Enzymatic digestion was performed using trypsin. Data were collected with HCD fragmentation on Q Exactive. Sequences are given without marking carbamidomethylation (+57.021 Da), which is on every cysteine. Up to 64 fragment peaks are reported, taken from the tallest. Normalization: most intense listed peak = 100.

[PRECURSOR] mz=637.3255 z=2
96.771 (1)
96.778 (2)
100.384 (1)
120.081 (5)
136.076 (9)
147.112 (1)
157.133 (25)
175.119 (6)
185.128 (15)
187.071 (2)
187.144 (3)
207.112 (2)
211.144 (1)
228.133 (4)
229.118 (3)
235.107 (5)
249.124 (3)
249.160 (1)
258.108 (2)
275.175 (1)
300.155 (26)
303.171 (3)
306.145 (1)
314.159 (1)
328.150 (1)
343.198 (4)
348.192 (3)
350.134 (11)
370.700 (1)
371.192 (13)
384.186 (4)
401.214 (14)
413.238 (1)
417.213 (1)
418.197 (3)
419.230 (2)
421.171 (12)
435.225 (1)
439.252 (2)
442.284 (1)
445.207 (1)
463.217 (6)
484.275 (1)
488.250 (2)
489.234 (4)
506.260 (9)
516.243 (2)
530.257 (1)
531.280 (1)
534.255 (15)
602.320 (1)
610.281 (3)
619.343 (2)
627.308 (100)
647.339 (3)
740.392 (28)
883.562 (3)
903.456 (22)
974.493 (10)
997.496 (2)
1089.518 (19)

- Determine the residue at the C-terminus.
  The residue is arginine (R).

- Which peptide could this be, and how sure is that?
    ALDAYIPEPER (firm, 99%)

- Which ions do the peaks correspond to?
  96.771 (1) none
96.778 (2) none
100.384 (1) none
120.081 (5) none
136.076 (9) Imm-Y
147.112 (1) none
157.133 (25) a2
175.119 (6) y1
185.128 (15) b2
187.071 (2) internal-DA
187.144 (3) none
207.112 (2) internal-AY-CO
211.144 (1) internal-IP
228.133 (4) none
229.118 (3) internal-LD
235.107 (5) internal-AY
249.124 (3) none
249.160 (1) none
258.108 (2) none
275.175 (1) none
300.155 (26) b3
303.171 (3) none
306.145 (1) none
314.159 (1) y5(2+)
328.150 (1) none
343.198 (4) a4
348.192 (3) internal-AYI
350.134 (11) internal-DAY
370.700 (1) y6(2+)
371.192 (13) b4
384.186 (4) y3-NH3
401.214 (14) y3
413.238 (1) none
417.213 (1) none
418.197 (3) none
419.230 (2) none
421.171 (12) none
435.225 (1) none
439.252 (2) none
442.284 (1) none
445.207 (1) none
463.217 (6) internal-LDAY
484.275 (1) none
488.250 (2) none
489.234 (4) none
506.260 (9) a5
516.243 (2) b5-H2O
530.257 (1) y4
531.280 (1) none
534.255 (15) b5
602.320 (1) none
610.281 (3) y5-NH3
619.343 (2) a6
627.308 (100) y5
647.339 (3) b6
740.392 (28) y6
883.562 (3) none
903.456 (22) y7
974.493 (10) y8
997.496 (2) none
1089.518 (19) y9

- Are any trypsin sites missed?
  No missed cleavages.